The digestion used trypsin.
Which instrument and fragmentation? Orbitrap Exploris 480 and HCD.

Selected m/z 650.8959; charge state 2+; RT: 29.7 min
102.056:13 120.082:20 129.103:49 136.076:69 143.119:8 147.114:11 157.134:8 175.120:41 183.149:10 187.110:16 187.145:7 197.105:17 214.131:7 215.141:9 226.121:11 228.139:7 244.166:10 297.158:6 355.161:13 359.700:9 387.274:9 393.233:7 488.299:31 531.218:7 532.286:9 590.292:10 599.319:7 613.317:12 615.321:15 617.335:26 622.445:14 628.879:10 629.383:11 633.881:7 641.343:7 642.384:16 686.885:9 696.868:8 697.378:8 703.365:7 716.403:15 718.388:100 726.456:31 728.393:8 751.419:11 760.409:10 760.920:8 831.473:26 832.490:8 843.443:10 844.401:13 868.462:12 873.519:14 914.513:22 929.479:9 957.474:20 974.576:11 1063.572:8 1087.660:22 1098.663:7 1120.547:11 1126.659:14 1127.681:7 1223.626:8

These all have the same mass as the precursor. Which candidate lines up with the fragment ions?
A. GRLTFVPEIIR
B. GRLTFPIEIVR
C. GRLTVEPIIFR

Which one? B, GRLTFPIEIVR.

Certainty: secure
Fragment ions: 102.056 (E immonium); 120.082 (F immonium); 175.120 (y1+); 197.105 (b2-NH3+); 214.131 (b2+); 387.274 (y3+); 393.233 (b7++); 642.384 (prec-NH3++); 726.456 (y6+); 873.519 (y7+); 914.513 (b8+); 974.576 (y8+); 1087.660 (y9+); 1126.659 (b10+)
Probably mixed in: LPQEFIDNYLTEGGARK/3 at m/z 651.01, with 147.114 (y1+); 488.299 (y5+); 615.321 (b5+); 617.335 (y6+); 718.388 (y7+); 831.473 (y8+); 957.474 (b8+)